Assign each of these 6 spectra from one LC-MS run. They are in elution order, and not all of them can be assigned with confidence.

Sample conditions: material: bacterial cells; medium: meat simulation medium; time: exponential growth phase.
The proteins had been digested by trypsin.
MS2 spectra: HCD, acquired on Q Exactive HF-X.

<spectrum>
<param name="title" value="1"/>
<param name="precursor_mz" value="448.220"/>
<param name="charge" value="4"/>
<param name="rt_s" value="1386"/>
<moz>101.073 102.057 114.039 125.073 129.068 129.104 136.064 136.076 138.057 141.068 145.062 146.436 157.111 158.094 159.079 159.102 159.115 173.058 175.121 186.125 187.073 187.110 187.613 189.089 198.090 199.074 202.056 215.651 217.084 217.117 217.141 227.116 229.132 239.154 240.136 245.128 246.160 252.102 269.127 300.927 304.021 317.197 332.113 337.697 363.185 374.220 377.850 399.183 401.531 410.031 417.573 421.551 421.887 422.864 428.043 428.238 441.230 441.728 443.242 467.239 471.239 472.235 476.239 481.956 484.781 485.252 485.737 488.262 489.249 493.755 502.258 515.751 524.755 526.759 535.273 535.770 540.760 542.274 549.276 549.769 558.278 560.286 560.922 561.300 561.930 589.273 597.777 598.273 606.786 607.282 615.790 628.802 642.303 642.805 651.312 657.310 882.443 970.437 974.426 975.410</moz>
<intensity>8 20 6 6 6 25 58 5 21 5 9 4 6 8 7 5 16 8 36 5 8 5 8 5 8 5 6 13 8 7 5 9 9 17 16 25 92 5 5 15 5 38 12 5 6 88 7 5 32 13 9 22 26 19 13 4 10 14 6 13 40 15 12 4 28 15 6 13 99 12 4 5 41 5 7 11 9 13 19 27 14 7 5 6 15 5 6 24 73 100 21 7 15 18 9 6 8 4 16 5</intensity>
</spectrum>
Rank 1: QKEERLDSEDAN[+0.9840]GAAR
Est. probability: 90%
Modified residues: deamidation on N12; Monoisotopic mass: 1788.8238 Da; Bonds covered: 8 of 15; Order taken from the database: Q1-S8
What each peak is: y1 = 175.121, y2 = 246.160, y3 = 317.197, y3²⁺ = 159.102, y4 = 374.220, y4²⁺ = 187.613, y5 = 489.249, y5²⁺ = 245.128, y6 = 560.286, b8²⁺ = 493.755, b9²⁺ = 558.278, b10²⁺ = 615.790, b11²⁺ = 651.312, y1-H2O = 157.111, y1-NH3 = 158.094, y2-NH3 = 229.132, y7-H2O = 657.310, b2-H2O = 239.154, b2-NH3 = 240.136, b7-NH3 = 882.443, b7-H2O²⁺ = 441.230, b7-NH3²⁺ = 441.728, b9-H2O²⁺ = 549.276, b9-NH3²⁺ = 549.769, b10-H2O²⁺ = 606.786, b10-NH3²⁺ = 607.282, b11-H2O²⁺ = 642.303, a1 = 101.073, internal GA = 129.068, internal N[+0.9840]G-CO = 145.062, internal DA-CO = 159.079, internal N[+0.9840]G = 173.058, internal DA = 187.073, internal SE-CO = 189.089, internal SE-H2O = 199.074, internal SE = 217.084, internal DSE = 332.113, imm E = 102.057, b11-H2O²⁺ iso1 = 642.805

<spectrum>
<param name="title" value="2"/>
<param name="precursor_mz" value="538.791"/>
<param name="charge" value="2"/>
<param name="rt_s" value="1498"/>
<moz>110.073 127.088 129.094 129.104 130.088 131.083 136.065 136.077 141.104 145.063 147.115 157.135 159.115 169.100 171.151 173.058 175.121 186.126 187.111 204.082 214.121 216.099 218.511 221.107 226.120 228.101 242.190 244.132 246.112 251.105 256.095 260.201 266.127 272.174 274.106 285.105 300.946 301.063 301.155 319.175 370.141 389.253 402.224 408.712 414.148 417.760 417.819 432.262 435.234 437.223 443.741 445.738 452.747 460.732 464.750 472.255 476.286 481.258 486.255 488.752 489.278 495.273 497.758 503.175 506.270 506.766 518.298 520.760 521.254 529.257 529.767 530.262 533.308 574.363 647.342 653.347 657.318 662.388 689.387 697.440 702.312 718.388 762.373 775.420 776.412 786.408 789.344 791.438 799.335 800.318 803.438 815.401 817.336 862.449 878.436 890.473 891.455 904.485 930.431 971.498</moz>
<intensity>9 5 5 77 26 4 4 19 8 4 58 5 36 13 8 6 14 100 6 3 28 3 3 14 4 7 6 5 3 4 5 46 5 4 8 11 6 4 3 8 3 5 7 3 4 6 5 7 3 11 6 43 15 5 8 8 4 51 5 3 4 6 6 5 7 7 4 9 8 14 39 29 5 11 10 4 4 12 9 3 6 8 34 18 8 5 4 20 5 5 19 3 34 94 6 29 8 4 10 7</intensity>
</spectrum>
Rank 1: NVSGGQTISGR at M+1
Est. probability: 90%
Modified residues: none; Monoisotopic mass: 1074.5418 Da; Bonds covered: 8 of 10; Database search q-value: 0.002; Order taken from the database: G5-Q6, S9-G10
What each peak is: y1 = 175.121, y3 = 319.175, y4 = 432.262, y5 = 533.308, y7 = 718.388, y8 = 775.420, y9 = 862.449, y10²⁺ = 481.258, b2 = 214.121, b3 = 301.155, y10-H2O²⁺ = 472.255, a2 = 186.126, parent-NH3²⁺ = 529.767, internal VSG-H2O = 226.120, internal VSG = 244.132
Likely also present: SVKDEETIR, 2+, precursor 538.78. Ions: b2 = 187.111, y3 = 389.253, y4 = 518.298, y5 = 647.342, y6 = 762.373, y7 = 890.473

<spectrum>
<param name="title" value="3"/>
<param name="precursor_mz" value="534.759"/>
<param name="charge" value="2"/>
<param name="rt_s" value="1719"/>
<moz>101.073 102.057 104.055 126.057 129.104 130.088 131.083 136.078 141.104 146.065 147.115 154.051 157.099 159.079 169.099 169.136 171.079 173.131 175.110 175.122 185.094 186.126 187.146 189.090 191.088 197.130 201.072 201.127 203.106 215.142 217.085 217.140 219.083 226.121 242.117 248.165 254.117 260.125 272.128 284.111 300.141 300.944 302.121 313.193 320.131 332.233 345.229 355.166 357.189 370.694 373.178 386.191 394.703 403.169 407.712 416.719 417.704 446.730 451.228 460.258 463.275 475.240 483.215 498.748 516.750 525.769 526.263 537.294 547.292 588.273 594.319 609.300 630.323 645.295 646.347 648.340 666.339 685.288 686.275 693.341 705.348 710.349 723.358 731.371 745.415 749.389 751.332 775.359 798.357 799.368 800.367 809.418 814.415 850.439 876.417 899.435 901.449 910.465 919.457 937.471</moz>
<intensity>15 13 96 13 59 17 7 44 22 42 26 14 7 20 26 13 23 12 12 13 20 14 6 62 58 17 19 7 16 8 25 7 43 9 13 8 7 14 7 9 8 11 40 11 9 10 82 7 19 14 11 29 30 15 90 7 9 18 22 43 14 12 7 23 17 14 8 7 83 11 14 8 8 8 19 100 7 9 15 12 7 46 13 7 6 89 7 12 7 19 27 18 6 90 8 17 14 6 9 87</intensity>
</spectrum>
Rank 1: MSTTTSN[+0.9840]GLR
Est. probability: 99%
Modified residues: deamidation on N7; Monoisotopic mass: 1067.4917 Da; Bonds covered: 8 of 9; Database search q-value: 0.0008; Order taken from the database: G8-L9
What each peak is: y1 = 175.122, y3 = 345.229, y4 = 460.258, y5 = 547.292, y6 = 648.340, y7 = 749.389, y8 = 850.439, y9 = 937.471, b2 = 219.083, b3 = 320.131, y6-H2O = 630.323, y7-H2O = 731.371, y8-H2O²⁺ = 416.719, y9-H2O = 919.457, b2-H2O = 201.072, b3-H2O = 302.121, b4-H2O = 403.169, a2 = 191.088, internal ST-H2O = 171.079, internal TT-CO = 175.110, internal TT-H2O = 185.094, internal ST = 189.090, internal TT = 203.106, internal SN[+0.9840]GL = 373.178, imm M = 104.055

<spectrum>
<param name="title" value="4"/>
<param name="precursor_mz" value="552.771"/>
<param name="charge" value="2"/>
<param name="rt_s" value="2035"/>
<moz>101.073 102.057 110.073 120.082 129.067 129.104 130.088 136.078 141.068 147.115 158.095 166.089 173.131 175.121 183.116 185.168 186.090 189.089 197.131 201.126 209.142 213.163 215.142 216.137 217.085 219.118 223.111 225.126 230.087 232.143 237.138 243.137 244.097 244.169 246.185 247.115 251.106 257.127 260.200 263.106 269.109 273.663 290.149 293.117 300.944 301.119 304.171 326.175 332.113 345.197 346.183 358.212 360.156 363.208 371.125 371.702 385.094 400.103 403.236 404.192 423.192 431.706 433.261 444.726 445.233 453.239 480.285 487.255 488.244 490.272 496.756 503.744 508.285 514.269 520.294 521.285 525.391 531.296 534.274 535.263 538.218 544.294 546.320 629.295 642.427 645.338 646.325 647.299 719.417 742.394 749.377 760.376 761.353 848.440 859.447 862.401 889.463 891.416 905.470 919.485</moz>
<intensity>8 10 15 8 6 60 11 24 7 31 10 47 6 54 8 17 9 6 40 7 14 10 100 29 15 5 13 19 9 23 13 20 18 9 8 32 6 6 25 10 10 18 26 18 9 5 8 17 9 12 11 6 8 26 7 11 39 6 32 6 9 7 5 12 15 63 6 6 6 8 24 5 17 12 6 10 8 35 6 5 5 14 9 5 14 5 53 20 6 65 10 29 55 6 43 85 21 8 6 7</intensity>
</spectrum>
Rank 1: ELTN[+0.9840]DQLDR
Est. probability: 99%
Modified residues: deamidation on N4; Monoisotopic mass: 1103.5095 Da; Bonds covered: 8 of 8; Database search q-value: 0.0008; Order taken from the database: none
What each peak is: y1 = 175.121, y2 = 290.149, y3 = 403.236, y4 = 531.296, y5 = 646.325, y6 = 761.353, y7 = 862.401, y7²⁺ = 431.706, y8²⁺ = 488.244, b2 = 243.137, y1-NH3 = 158.095, y4-NH3 = 514.269, y5-NH3 = 629.295, y7-NH3²⁺ = 423.192, b2-H2O = 225.126, b3-H2O = 326.175, a1 = 102.057, a2 = 215.142, internal TN[+0.9840]D = 332.113, imm Q = 101.073

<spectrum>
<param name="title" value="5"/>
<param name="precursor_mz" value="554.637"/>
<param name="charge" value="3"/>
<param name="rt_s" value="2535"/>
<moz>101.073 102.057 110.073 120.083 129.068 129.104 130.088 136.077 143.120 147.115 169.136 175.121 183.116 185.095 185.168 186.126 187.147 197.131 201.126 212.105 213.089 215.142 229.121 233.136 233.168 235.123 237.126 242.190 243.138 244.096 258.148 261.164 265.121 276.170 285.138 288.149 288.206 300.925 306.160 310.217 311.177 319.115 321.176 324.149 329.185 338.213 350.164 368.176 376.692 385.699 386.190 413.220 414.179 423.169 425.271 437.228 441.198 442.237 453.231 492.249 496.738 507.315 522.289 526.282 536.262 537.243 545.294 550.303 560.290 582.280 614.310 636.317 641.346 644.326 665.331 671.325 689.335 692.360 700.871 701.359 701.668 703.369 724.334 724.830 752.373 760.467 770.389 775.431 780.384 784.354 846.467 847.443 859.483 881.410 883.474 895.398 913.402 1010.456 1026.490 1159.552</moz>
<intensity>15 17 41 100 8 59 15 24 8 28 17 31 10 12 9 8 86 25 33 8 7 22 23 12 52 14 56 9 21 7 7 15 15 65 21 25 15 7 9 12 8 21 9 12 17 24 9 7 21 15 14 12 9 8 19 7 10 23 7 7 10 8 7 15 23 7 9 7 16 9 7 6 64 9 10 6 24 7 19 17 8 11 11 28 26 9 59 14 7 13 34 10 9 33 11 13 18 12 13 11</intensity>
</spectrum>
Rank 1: FLLKNENIEFHEK at M+1
Est. probability: 98%
Modified residues: none; Monoisotopic mass: 1659.8621 Da; Bonds covered: 8 of 12; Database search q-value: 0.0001; Order taken from the database: F1-L2, N5-N7, H11-E12
What each peak is: y1 = 147.115, y3 = 413.220, y4 = 560.290, y5 = 689.335, y9 = 1159.552, y10²⁺ = 644.326, y11²⁺ = 700.871, b2 = 261.164, b7 = 859.483, y1-H2O = 129.104, y1-NH3 = 130.088, y2-H2O = 258.148, y5-H2O = 671.325, y11-NH3²⁺ = 692.360, a2 = 233.168, imm E = 102.057, imm H = 110.073, imm F = 120.083

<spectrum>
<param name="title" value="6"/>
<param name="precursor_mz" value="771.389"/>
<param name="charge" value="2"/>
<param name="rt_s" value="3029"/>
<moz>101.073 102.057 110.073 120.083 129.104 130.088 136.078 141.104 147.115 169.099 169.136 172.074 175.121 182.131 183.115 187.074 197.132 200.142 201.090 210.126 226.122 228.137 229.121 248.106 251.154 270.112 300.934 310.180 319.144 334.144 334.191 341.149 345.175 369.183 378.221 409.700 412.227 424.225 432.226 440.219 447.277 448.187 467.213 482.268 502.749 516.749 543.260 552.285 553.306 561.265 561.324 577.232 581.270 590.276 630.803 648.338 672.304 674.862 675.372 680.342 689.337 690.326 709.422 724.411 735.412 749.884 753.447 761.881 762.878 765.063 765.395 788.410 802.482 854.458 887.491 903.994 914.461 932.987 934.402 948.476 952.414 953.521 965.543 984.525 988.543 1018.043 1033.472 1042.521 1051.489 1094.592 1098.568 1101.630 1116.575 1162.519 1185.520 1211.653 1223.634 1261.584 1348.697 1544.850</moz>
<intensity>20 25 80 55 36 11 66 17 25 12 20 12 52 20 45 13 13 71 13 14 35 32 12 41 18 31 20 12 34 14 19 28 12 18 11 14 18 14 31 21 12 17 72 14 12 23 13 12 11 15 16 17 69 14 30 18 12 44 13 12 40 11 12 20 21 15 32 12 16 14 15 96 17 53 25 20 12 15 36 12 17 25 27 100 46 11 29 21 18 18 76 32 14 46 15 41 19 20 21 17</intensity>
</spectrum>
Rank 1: [+43.0058]-GFAEEYLGEKVEK
Est. probability: 30%
What each peak is: y1 = 147.115, y7 = 802.482, y8 = 965.543, y9 = 1094.592, y10 = 1223.634, b2 = 248.106, b3 = 319.144, b4 = 448.187, b5 = 577.232, y1-H2O = 129.104, y1-NH3 = 130.088, parent-NH3²⁺ = 762.878, imm E = 102.057, imm F = 120.083, imm Y = 136.078